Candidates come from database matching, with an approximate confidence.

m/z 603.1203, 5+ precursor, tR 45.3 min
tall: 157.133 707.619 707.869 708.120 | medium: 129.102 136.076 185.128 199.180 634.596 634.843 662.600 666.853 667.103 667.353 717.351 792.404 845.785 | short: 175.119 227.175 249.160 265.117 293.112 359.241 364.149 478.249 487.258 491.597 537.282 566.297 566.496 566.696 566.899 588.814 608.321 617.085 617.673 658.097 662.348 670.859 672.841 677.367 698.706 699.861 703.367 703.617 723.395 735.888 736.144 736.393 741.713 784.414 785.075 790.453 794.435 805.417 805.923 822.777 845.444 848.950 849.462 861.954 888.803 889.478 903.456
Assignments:
175.119 → y1
359.241 → y3
717.351 → y6
845.444 → y7
487.258 → y8++
608.321 → y10++
672.841 → y11++
491.597 → y12+++
805.417 → y13++
537.282 → y13+++
861.954 → y14++
617.673 → y15+++
698.706 → y17+++
741.713 → y18+++
784.414 → y19+++
845.785 → y21+++
888.803 → y22+++
566.297 → y23^5
185.128 → b2
478.249 → y8-H2O++
157.133 → a2
364.149 → int. YEA
136.076 → Imm-Y
566.496 → y23^5 iso1
566.696 → y23^5 iso2
566.899 → y23^5 iso3
805.923 → y13++ iso1
Top candidate: ALYEALKENEKLHKEIEQKDNEIAR
Probability correct: 0.99
Could also be: n/a
Modified residues: none | Calculated monoisotopic mass: 3010.5724 Da | Precursor error: -2.4 ppm | Source protein: Geminin (GMNN, O75496) | Location: 109-133 | Taxon: Homo sapiens | Precursor neutral mass: 3010.565 Da | Order not fixed by the main ion series: A1-L2, A5-L6, N9-E10, I16-E17, D20-E22, I23-A24

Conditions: Sample: Homo sapiens. Proteolysis: trypsin. Fragmentation by HCD.